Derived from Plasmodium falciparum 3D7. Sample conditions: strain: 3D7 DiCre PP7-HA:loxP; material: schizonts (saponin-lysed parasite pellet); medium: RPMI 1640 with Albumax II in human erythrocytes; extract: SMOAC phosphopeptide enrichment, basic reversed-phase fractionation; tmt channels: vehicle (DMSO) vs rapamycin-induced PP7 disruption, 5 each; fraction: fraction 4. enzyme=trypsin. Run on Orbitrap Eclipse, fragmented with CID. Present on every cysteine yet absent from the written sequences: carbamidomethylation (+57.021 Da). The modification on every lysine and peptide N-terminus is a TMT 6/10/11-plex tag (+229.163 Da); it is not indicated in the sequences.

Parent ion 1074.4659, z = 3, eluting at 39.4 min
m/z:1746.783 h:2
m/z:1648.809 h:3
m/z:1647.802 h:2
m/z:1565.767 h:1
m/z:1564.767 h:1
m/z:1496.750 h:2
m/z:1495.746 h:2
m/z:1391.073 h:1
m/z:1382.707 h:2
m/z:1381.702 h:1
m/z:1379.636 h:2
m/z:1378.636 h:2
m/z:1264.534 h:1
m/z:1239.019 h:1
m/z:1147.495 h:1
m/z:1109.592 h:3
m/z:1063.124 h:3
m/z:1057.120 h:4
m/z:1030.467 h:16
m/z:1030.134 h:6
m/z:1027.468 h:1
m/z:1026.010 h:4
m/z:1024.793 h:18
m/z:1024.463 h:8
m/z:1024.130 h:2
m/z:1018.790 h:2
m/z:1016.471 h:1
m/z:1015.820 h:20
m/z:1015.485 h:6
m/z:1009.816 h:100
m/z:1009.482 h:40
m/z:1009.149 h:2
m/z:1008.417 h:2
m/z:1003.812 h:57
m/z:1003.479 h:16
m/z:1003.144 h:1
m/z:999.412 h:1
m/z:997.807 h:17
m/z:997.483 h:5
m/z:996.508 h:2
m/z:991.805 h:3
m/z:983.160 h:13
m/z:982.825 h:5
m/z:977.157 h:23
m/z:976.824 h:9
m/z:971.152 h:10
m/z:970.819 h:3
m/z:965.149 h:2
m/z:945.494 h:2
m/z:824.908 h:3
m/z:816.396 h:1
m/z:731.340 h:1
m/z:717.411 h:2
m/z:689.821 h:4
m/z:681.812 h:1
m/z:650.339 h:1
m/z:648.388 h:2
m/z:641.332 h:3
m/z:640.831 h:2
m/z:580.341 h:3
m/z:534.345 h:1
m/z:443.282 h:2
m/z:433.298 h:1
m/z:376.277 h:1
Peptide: NVHGGSTNLGTNNS(ph)T(ph)PTHNNS(ph)NTGK (highly likely)
Modified residues: phosphorylation on S14, phosphorylation on T15 and phosphorylation on S21
Molecular formula: C115[13C]8H202N39[15N]2O54P3
Theoretical neutral mass: 3220.3743 Da
Precursor mass error: +0.5 ppm
Matched intensity: 9%
Bonds covered: 11 of 24
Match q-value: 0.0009
From protein: Bromodomain protein 2, putative (PF3D7_1212900, Q8I5S4)
Protein positions: 422-446
Peak assignments:
m/z:1746.783 h:2 label:none
m/z:1648.809 h:3 label:none
m/z:1647.802 h:2 label:none
m/z:1565.767 h:1 label:b14-H3PO4 iso1
m/z:1564.767 h:1 label:b14-H3PO4
m/z:1496.750 h:2 label:b13 iso1
m/z:1495.746 h:2 label:b13
m/z:1391.073 h:1 label:none
m/z:1382.707 h:2 label:b12 iso1
m/z:1381.702 h:1 label:b12
m/z:1379.636 h:2 label:y10 iso1
m/z:1378.636 h:2 label:y10
m/z:1264.534 h:1 label:none
m/z:1239.019 h:1 label:none
m/z:1147.495 h:1 label:none
m/z:1109.592 h:3 label:b9
m/z:1063.124 h:3 label:none
m/z:1057.120 h:4 label:none
m/z:1030.467 h:16 label:none
m/z:1030.134 h:6 label:none
m/z:1027.468 h:1 label:none
m/z:1026.010 h:4 label:none
m/z:1024.793 h:18 label:none
m/z:1024.463 h:8 label:none
m/z:1024.130 h:2 label:none
m/z:1018.790 h:2 label:none
m/z:1016.471 h:1 label:none
m/z:1015.820 h:20 label:none
m/z:1015.485 h:6 label:none
m/z:1009.816 h:100 label:none
m/z:1009.482 h:40 label:none
m/z:1009.149 h:2 label:none
m/z:1008.417 h:2 label:none
m/z:1003.812 h:57 label:none
m/z:1003.479 h:16 label:none
m/z:1003.144 h:1 label:none
m/z:999.412 h:1 label:none
m/z:997.807 h:17 label:none
m/z:997.483 h:5 label:none
m/z:996.508 h:2 label:b8
m/z:991.805 h:3 label:none
m/z:983.160 h:13 label:none
m/z:982.825 h:5 label:none
m/z:977.157 h:23 label:none
m/z:976.824 h:9 label:none
m/z:971.152 h:10 label:none
m/z:970.819 h:3 label:none
m/z:965.149 h:2 label:none
m/z:945.494 h:2 label:y7-H3PO4
m/z:824.908 h:3 label:none
m/z:816.396 h:1 label:none
m/z:731.340 h:1 label:y11-H3PO4 2+
m/z:717.411 h:2 label:y5-H3PO4
m/z:689.821 h:4 label:y10 2+
m/z:681.812 h:1 label:none
m/z:650.339 h:1 label:none
m/z:648.388 h:2 label:y4
m/z:641.332 h:3 label:y10-H3PO4 2+ iso1
m/z:640.831 h:2 label:y10-H3PO4 2+
m/z:580.341 h:3 label:b3
m/z:534.345 h:1 label:y3
m/z:443.282 h:2 label:b2
m/z:433.298 h:1 label:y2
m/z:376.277 h:1 label:y1